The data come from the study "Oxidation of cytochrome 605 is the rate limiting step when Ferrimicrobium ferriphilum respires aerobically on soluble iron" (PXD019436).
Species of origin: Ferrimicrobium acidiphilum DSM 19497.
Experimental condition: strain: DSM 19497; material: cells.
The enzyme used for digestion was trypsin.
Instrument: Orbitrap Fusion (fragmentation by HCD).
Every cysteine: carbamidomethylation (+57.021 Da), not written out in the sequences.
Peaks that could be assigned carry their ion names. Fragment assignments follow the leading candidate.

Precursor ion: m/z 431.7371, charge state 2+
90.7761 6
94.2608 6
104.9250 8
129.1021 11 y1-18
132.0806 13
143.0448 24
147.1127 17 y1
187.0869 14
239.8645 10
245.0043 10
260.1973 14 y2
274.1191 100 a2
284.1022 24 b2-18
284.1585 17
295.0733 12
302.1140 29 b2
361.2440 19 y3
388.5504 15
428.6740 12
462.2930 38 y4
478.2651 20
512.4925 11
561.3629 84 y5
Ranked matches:
1) DWVTTLK (99%)
Chemical formula: C40H63N9O12
Calculated mass: 861.4596 Da
Cleavages seen: 5 of 6
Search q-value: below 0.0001
Observed mass: 861.460 Da
Residues whose order the peaks leave open: D1-W2